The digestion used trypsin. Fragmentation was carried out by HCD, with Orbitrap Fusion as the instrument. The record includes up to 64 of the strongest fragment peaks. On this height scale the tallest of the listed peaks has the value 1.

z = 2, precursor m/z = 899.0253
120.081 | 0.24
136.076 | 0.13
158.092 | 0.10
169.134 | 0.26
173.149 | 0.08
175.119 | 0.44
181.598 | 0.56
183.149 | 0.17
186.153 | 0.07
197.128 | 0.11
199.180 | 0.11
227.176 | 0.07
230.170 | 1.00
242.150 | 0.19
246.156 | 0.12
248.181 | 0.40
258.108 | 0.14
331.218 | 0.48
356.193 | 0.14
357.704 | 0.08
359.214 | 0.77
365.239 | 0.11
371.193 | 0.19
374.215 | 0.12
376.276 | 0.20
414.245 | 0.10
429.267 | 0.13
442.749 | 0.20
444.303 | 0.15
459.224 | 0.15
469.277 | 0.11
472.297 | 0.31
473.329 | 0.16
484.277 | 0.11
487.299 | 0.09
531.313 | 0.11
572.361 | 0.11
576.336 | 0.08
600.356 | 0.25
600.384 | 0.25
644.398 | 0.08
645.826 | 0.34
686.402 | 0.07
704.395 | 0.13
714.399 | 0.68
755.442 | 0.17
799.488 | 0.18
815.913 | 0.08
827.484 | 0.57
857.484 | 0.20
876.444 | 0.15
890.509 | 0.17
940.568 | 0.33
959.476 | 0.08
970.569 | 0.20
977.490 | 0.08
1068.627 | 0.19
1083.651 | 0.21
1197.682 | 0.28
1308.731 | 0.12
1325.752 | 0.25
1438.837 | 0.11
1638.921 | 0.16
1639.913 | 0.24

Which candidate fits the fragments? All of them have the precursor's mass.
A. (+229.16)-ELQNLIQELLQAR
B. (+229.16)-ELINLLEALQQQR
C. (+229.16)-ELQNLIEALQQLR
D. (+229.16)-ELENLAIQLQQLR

Selected: A, (+229.16)-ELQNLIQELLQAR. In terms of matched b and y ions, the counts are 17 for A, 5 for B, 13 for C and 5 for D.

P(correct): 0.99
Identified fragments: 158.092 y1-NH3; 175.119 y1; 199.180 int. LI-CO; 227.176 int. LI; 230.170 tag ion; 242.150 int. LQ; 246.156 y2; 258.108 int. QE; 331.218 a1; 356.193 int. LQN; 359.214 b1; 371.193 int. IQE; 374.215 y3; 444.303 a2; 469.277 int. LQNL; 472.297 b2; 484.277 int. LIQE; 487.299 y4; 572.361 a3; 600.356 b3; 600.384 y5; 686.402 a4; 714.399 b4; 799.488 a5; 827.484 b5; 857.484 y7; 890.509 precursor-NH3^2+; 940.568 b6; 970.569 y8; 1068.627 b7; 1083.651 y9; 1308.731 y11-NH3; 1325.752 y11; 1438.837 y12